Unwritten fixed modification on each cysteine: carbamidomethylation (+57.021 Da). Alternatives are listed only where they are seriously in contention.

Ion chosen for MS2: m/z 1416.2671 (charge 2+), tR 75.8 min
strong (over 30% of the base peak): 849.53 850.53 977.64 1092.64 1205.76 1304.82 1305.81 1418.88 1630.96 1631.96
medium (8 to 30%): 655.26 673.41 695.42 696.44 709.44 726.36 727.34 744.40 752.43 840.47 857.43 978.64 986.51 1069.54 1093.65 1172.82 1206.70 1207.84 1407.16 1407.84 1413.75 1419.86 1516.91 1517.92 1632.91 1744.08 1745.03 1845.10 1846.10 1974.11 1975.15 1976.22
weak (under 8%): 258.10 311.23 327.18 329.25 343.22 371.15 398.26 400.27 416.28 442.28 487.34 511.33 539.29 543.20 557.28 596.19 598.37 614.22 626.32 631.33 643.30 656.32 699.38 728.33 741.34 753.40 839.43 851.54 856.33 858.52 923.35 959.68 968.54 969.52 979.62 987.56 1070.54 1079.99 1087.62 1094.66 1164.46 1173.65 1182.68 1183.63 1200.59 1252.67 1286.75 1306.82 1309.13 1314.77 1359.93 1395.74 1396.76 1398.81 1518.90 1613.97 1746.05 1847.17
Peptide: LTNSAGEAIETLNVIVLDKPGPPTGPVK as its M+1 isotope (prob. 55%); or none of these (prob. 45%)
Precursor neutral mass: 2830.520 Da (M+1 peak)
Matched peaks: 849.53 = y9; 977.64 = y10; 1205.76 = y12; 1304.82 = y13; 850.53 = y9 M+1; 1630.96 = y16; 1092.64 = y11; 1631.96 = y16 M+1; 1305.81 = y13 M+1; 978.64 = y10 M+1; 1206.70 = y12 M+1; 695.42 = y7; 744.40 = b8; 727.34 = b8-17; 1974.11 = y19; 1846.10 = y18 M+1; 1845.10 = y18; 1093.65 = y11 M+1; 1516.91 = y15; 1745.03 = y17 M+1; 1517.92 = y15 M+1; 1744.08 = y17; 857.43 = b9; 840.47 = b9-17; 1413.75 = b14; 1172.82 = y23^2+; 696.44 = y7 M+1; 726.36 = b8-18; 986.51 = b10; 709.44 = y14^2+; 673.41 = b7; 752.43 = y8; 655.26 = b7-18; 1069.54 = b11-18; 1182.68 = b12-18; 969.52 = b10-17; 1314.77 = b13; 400.27 = y4; 598.37 = y6; 728.33 = b8-17 M+1; 839.43 = b9-18; 968.54 = b10-18; 329.25 = b3; 1087.62 = b11; 1396.76 = b14-17; 1395.74 = b14-18; 858.52 = b9 M+1; 753.40 = y8 M+1; 1200.59 = b12; 311.23 = b3-18; 1613.97 = y16-17; 487.34 = b5; 343.22 = y3; 398.26 = b4-18; 416.28 = b4; 959.68 = y10-18

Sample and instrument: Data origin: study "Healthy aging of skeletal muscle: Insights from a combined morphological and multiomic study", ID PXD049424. Taxon: Homo sapiens. Recorded for this sample: material: skeletal muscle biopsy; clinical group: healthy (no neuromuscular disorder); extract: whole tissue protein lysate, tryptic digest. Enzymatic digestion was performed using trypsin. Precursors were fragmented using HCD; instrument: Orbitrap Fusion Lumos. Fragment masses are of low resolution, good to about 0.5 m/z.